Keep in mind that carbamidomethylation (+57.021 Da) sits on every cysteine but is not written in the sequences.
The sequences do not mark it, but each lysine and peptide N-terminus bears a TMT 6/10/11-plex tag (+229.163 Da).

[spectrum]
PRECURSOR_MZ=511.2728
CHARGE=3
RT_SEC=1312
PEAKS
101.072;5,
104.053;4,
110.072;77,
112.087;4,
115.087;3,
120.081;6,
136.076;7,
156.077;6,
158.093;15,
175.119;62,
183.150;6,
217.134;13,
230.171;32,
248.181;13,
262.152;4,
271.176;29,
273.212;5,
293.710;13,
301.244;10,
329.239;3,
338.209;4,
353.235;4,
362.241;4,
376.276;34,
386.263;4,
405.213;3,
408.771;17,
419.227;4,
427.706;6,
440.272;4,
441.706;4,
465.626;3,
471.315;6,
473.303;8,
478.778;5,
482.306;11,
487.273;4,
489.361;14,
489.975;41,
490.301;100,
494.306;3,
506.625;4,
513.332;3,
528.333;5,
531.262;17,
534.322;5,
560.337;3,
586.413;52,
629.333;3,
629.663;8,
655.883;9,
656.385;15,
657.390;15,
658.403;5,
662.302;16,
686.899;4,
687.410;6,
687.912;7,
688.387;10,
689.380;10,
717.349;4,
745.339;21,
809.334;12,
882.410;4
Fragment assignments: 376.276 y1 | 489.361 y2 | 586.413 y3 | 293.710 y3 2+ | 362.241 y4 2+ | 531.262 b3 | 662.302 b4 | 809.334 b5 | 745.339 b5-CH4SO | 104.053 Imm-M | 110.072 Imm-H | 230.171 whole tag
Peptide: GEDMM[Oxidation]HPLK
Reliability: 0.98
PTMs: oxidation on M5; Monoisotopic mass: 1530.7940 Da; Mass error: +1.7 ppm; Explained intensity: 35%; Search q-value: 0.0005; From protein: DnaJ homolog subfamily A member 2 (Dnaja2, O35824); Residues: 113-121; Organism: Rattus norvegicus; Order not fixed by the main ion series: G1-D3

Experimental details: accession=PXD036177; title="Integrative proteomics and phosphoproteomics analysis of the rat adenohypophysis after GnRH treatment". Source organism: Rattus norvegicus. Peptides were generated by digestion with trypsin. Mass spectrometer Q Exactive HF, fragmentation HCD.